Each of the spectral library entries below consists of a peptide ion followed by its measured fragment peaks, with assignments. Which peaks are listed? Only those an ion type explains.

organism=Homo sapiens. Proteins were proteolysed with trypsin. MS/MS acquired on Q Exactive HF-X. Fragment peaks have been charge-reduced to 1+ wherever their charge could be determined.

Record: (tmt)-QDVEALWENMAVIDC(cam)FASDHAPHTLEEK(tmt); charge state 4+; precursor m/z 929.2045
110.071 <681> [immonium H]
120.081 <654> [immonium F]
159.092 <5798> [immonium W]
230.170 <3123> [intact tag]
244.093 <631> [internal EN]
246.091 <600> [internal NM]
316.127 <1436> [internal WE]
376.275 <2839> [y1]
430.172 <1006> [internal WEN]
473.256 <751> [b2]
505.318 <999> [y2]
572.324 <736> [b3]
634.361 <860> [y3]
701.367 <2375> [b4]
747.445 <964> [y4]
772.404 <5556> [b5]
848.494 <1321> [y5]
857.492 <473> [a6]
885.488 <10000> [b6]
985.551 <746> [y6]
1071.565 <3116> [b7]
1082.604 <6736> [y7]
1153.641 <1192> [y8]
1200.609 <1384> [b8]
1290.700 <1445> [y9]
1314.651 <792> [b9]
1445.693 <2064> [b10]
1492.759 <518> [y11]
1563.797 <697> [y12]
1870.892 <798> [y14]
1985.922 <1652> [y15]
2099.007 <1786> [y16]
2198.074 <1129> [y17]
2269.111 <1190> [y18]
Posterior probability: 99%

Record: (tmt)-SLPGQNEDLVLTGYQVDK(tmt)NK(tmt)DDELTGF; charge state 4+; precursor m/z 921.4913
136.076 <541> [immonium Y]
166.086 <543> [y1]
215.139 <470> [internal LT]
226.082 <629> [internal NE-H2O]
230.170 <1884> [intact tag]
244.093 <1194> [internal NE]
283.140 <534> [internal PGQ]
317.202 <1353> [b1]
359.120 <1528> [internal NED]
402.292 <939> [a2]
430.287 <10000> [b2]
527.340 <501> [b3]
584.361 <1880> [b4]
641.253 <2893> [internal PGQNED]
684.425 <583> [a5]
712.420 <4600> [b5]
809.435 <725> [b6-NH3]
826.463 <2147> [b6]
938.478 <449> [b7-NH3]
955.506 <2668> [b7]
1053.506 <1929> [b8-NH3]
1070.533 <7725> [b8]
1183.618 <2983> [b9]
1282.684 <1062> [b10]
1607.880 <804> [y10-NH3]
1624.897 <2617> [y10]
1722.904 <1014> [y11-NH3]
1739.923 <889> [y11]
2130.115 <1115> [y14]
2187.136 <3687> [y15]
2271.168 <659> [y16-NH3]
2288.184 <3650> [y16]
2383.254 <845> [y17-H2O]
2401.268 <3635> [y17]
2500.338 <1285> [y18]
Posterior probability: 99%

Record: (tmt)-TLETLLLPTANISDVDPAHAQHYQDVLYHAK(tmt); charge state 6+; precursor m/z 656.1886
110.071 <5463> [immonium H]
136.076 <2245> [immonium Y]
171.113 <1878> [internal PT-CO]
181.097 <1327> [internal PT-H2O]
183.149 <951> [internal LP-CO]
186.087 <1377> [internal AN]
199.108 <1608> [internal PT]
209.103 <532> [internal AH]
211.144 <817> [internal LP]
230.170 <3039> [intact tag]
252.135 <1445> [internal PTA-H2O]
270.145 <535> [internal PTA]
287.135 <525> [internal TAN]
301.130 <926> [internal HY]
331.217 <596> [b1]
376.275 <4775> [y1]
384.187 <2654> [internal PTAN]
444.302 <824> [b2]
447.313 <7099> [y2]
497.271 <1077> [internal PTANI]
573.344 <2549> [b3]
584.371 <7747> [y3]
674.392 <8154> [b4]
747.435 <4407> [y4]
759.482 <940> [a5]
769.466 <1668> [b5-H2O]
787.476 <10000> [b5]
860.520 <1459> [y5]
900.560 <6543> [b6]
959.589 <910> [y6]
1013.644 <877> [b7]
1074.614 <523> [y7]
1365.736 <794> [y9]
1502.796 <904> [y10]
1613.837 <700> [y11-NH3]
1701.892 <1038> [y12]
1838.952 <545> [y13]
1839.953 <1023> [y13 isotope]
2007.038 <5985> [y15]
2423.191 <1434> [y19]
Posterior probability: 99%